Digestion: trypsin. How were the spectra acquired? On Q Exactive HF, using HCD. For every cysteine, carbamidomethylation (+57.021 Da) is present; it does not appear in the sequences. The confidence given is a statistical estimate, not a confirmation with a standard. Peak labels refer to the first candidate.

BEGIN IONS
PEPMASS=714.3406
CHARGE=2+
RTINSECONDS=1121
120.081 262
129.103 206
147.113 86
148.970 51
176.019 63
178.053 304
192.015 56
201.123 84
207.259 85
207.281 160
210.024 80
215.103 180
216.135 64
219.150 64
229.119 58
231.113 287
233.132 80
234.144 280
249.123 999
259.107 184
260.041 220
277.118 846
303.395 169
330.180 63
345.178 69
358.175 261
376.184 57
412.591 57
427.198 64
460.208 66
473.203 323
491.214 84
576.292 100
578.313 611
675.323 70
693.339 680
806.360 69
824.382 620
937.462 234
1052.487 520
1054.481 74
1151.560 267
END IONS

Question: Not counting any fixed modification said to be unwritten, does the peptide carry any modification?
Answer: Affirmative: deamidation on N7.

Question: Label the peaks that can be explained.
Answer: 249.123 = a2; 277.118 = b2; 693.339 = y6; 824.382 = y7; 578.313 = y5; 1052.487 = y9; 473.203 = b4-H2O; 234.144 = y2; 1151.560 = y10; 120.081 = immonium F; 358.175 = b3-H2O; 937.462 = y8; 129.103 = y1-H2O; 259.107 = b2-H2O; 215.103 = int. VD; 576.292 = y10(2+); 147.113 = y1; 201.123 = int. DL-CO; 491.214 = b4; 675.323 = y6-H2O; 806.360 = y7-H2O; 345.178 = y3-H2O; 216.135 = y2-H2O; 229.119 = int. DL; 376.184 = b3

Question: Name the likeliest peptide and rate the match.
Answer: EFVDLMN[+0.9840]SKESK
Probability: 0.99
Close rivals: none found

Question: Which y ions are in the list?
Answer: y1, y2, y5, y6, y7, y8, y9 and y10.